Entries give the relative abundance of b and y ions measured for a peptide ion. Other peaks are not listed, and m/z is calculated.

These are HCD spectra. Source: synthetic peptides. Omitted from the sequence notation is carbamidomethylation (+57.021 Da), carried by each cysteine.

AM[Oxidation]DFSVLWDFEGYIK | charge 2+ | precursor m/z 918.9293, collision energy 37
[147.113,26] "y1"
[219.080,56] "b2"
[260.197,32] "y2"
[334.107,100] "b3"
[423.260,17] "y3"
[480.282,60] "y4"
[609.324,27] "y5"
[756.393,40] "y6"
[871.420,36] "y7"
[1057.499,45] "y8"
[1170.583,41] "y9"
[1269.651,17] "y10"
[1356.683,18] "y11"

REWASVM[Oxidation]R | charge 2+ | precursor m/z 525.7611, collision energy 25
[175.119,91] "y1"
[286.151,20] "b2"
[438.705,9] "b7 2+"
[508.255,22] "y4"
[543.267,21] "b4"
[630.299,24] "b5"
[729.368,74] "b6"
[765.371,29] "y6"
[876.403,100] "b7"
[894.414,59] "y7"

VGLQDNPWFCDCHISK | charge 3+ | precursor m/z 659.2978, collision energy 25
[147.113,4] "y1"
[157.097,13] "b2"
[234.145,15] "y2"
[270.181,12] "b3"
[322.663,4] "y5 2+"
[347.229,6] "y3"
[398.240,9] "b4"
[460.192,9] "y7 2+"
[484.288,3] "y4"
[513.267,6] "b5"
[533.726,11] "y8 2+"
[626.766,4] "y9 2+"
[627.310,12] "b6"
[644.318,7] "y5"
[675.292,57] "y10 2+"
[724.362,10] "b7"
[732.313,27] "y11 2+"
[759.345,11] "y6"
[789.827,67] "y12 2+"
[815.332,2] "b13 2+"
[853.856,66] "y13 2+"
[871.874,4] "b14 2+"
[910.398,33] "y14 2+"
[915.390,3] "b15 2+"
[919.376,40] "y7"
[938.909,100] "y15 2+"
[1057.510,2] "b9"
[1066.444,45] "y8"
[1252.524,4] "y9"
[1332.568,1] "b11"
[1349.577,11] "y10"

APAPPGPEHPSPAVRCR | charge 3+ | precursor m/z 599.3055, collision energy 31
[169.097,37] "b2"
[175.119,5] "y1"
[240.134,15] "b3"
[337.187,6] "b4"
[379.708,4] "y6 2+"
[434.240,1] "b5"
[471.751,8] "y8 2+"
[491.251,1] "y3"
[540.280,13] "y9 2+"
[568.280,1] "b12 2+"
[590.319,7] "y4"
[653.328,11] "y11 2+"
[653.333,11] "b14 2+"
[681.838,19] "y12 2+"
[730.365,100] "y13 2+"
[758.409,3] "y6"
[778.891,70] "y14 2+"
[814.410,56] "y15 2+"
[862.936,5] "y16 2+"
[942.494,3] "y8"
[1079.553,1] "y9"

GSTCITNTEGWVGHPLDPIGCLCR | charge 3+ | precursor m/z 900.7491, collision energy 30
[145.061,2] "b2"
[175.119,8] "y1"
[406.139,9] "b4"
[519.223,3] "b5"
[600.797,4] "y10 2+"
[665.286,14] "y5"
[669.326,3] "y11 2+"
[697.837,4] "y12 2+"
[747.371,4] "y13 2+"
[840.411,3] "y14 2+"
[868.922,13] "y15 2+"
[875.423,100] "y7"
[933.443,8] "y16 2+"
[983.967,7] "y17 2+"
[990.450,12] "y8"
[1040.988,11] "y18 2+"
[1091.512,21] "y19 2+"
[1148.054,7] "y20 2+"
[1200.586,66] "y10"
[1394.667,15] "y12"
[1493.735,3] "y13"

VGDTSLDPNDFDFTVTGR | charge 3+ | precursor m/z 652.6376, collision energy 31
[157.097,4] "b2"
[175.119,32] "y1"
[232.140,13] "y2"
[272.124,4] "b3"
[333.188,48] "y3"
[340.690,4] "y6 2+"
[373.172,4] "b4"
[432.257,61] "y4"
[533.304,100] "y5"
[573.288,5] "b6"
[586.273,3] "y10 2+"
[634.799,17] "y11 2+"
[680.373,86] "y6"
[688.315,11] "b7"
[795.400,91] "y7"
[942.468,22] "y8"
[1014.437,4] "b10"
[1057.495,12] "y9"
[1171.538,6] "y10"
[1276.533,4] "b12"

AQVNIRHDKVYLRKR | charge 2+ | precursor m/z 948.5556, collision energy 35
[175.119,26] "y1"
[200.103,13] "b2"
[299.171,4] "b3"
[303.214,14] "y2"
[413.214,8] "b4"
[459.315,3] "y3"
[526.298,7] "b5"
[682.399,21] "b6"
[719.402,4] "b12 2+"
[735.462,3] "y5"
[742.452,5] "y11 2+"
[797.452,21] "b13 2+"
[819.458,5] "b7"
[849.008,4] "y13 2+"
[861.500,74] "b14 2+"
[934.485,100] "b8"
[962.626,53] "y7"
[1062.580,3] "b9"
[1077.653,6] "y8"
[1161.649,3] "b10"
[1214.712,9] "y9"
[1324.712,3] "b11"
[1721.992,3] "b14"

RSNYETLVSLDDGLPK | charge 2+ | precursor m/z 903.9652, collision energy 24
[147.113,5] "y1"
[244.166,100] "y2"
[414.271,27] "y4"
[529.298,18] "y5"
[644.325,4] "y6"
[650.289,4] "b5"
[725.844,5] "b13 2+"
[751.337,3] "b6"
[757.409,3] "y7"
[844.441,10] "y8"
[864.421,8] "b7"
[963.489,23] "b8"
[1050.521,6] "b9"
[1157.641,5] "y11"
[1163.605,3] "b10"
[1278.632,18] "b11"
[1393.659,22] "b12"
[1450.681,13] "b13"
[1563.765,67] "b14"
[1563.790,67] "y14"

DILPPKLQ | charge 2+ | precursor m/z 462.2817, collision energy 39
[147.076,15] "y1"
[229.118,41] "b2"
[260.160,11] "y2"
[291.684,22] "y5 2+"
[342.202,1] "b3"
[388.255,9] "y3"
[485.308,45] "y4"
[582.361,100] "y5"
[695.445,3] "y6"

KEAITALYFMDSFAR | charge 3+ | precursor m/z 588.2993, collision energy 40
[175.119,62] "y1"
[246.156,11] "y2"
[258.145,10] "b2"
[329.182,10] "b3"
[393.224,15] "y3"
[442.266,12] "b4"
[480.257,100] "y4"
[543.314,10] "b5"
[595.283,99] "y5"
[614.351,58] "b6"
[726.324,95] "y6"
[727.435,47] "b7"
[873.392,64] "y7"
[890.498,17] "b8"
[1036.456,19] "y8"

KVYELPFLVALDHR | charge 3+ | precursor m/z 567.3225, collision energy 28
[156.593,4] "y2 2+"
[175.119,13] "y1"
[214.106,2] "y3 2+"
[228.171,4] "b2"
[270.648,10] "y4 2+"
[306.167,15] "y5 2+"
[312.178,89] "y2"
[355.701,30] "y6 2+"
[365.710,20] "b6 2+"
[412.243,9] "y7 2+"
[427.205,50] "y3"
[439.245,9] "b7 2+"
[495.787,31] "b8 2+"
[520.277,6] "b4"
[534.303,13] "y9 2+"
[540.289,60] "y4"
[545.321,26] "b9 2+"
[580.839,10] "b10 2+"
[590.846,4] "y10 2+"
[611.326,100] "y5"
[633.361,41] "b5"
[710.394,62] "y6"
[730.413,9] "b6"
[736.898,6] "y12 2+"
[786.433,3] "y13 2+"
[823.478,15] "y7"
[877.482,79] "b7"
[970.547,5] "y8"
[990.566,65] "b8"
[1067.600,6] "y9"
[1089.634,8] "b9"
[1160.671,7] "b10"

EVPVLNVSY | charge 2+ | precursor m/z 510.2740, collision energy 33
[182.081,100] "y1"
[229.118,15] "b2"
[269.113,52] "y2"
[326.171,4] "b3"
[538.324,5] "b5"
[652.366,14] "b6"
[751.435,3] "b7"
[791.430,5] "y7"